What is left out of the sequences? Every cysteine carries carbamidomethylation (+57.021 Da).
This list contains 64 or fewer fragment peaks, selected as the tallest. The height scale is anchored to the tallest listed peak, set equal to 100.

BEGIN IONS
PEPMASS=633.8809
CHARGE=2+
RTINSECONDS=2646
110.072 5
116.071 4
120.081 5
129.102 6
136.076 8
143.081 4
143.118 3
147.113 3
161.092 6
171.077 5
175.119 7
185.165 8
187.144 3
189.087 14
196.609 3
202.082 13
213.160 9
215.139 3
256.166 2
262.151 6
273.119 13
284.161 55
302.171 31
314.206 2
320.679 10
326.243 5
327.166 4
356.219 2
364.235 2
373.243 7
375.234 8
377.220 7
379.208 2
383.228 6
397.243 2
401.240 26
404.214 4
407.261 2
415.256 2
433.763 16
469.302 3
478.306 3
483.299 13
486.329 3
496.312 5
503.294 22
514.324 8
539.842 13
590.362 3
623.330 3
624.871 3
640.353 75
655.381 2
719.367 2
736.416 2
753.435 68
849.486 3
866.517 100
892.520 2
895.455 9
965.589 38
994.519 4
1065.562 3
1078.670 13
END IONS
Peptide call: STLVLLHQLSR
Confidence: 99%
Modifications: none; Formula: C56H99N17O16; Calculated monoisotopic mass: 1265.7456 Da; Error: +1.3 ppm; Matched intensity: 85%; Bond coverage: 10 of 10; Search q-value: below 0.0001
What each peak is:
y7+ 866.517
y5+ 640.353
y6+ 753.435
b3-H2O+ 284.161
y8+ 965.589
b3+ 302.171
b4+ 401.240
y4+ 503.294
y7++ 433.763
b2+ 189.087
y8++ 483.299
y9++ 539.842
y9+ 1078.670
y5++ 320.679
int LV 213.160
y3+ 375.234
b5+ 514.324
int LV-CO 185.165
a4+ 373.243
y1+ 175.119
y6++ 377.220
y2+ 262.151
b4-H2O+ 383.228
a2+ 161.092
int LVL 326.243
b5-H2O+ 496.312
Imm-H 110.072
b2-H2O+ 171.077
int TL-CO 187.144
y7-NH3+ 849.486
y10++ 590.362
prec-H2O++ 624.871
a5+ 486.329
int TL 215.139
y5-NH3+ 623.330
int TLV 314.206
int LLH 364.235
b8+ 892.520
y6-NH3+ 736.416
int LHQ 379.208

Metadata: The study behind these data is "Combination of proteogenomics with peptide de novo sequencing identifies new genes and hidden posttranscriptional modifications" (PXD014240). The sample is from Sordaria macrospora. Recorded for this sample: strain: R19027 (wild type); genotype: wild type; genome: PRJNA391581; material: mycelium; time: 7 days; medium: BMM liquid medium; method: trypsin digestion, pH 8. Enzymatic digestion was performed using trypsin.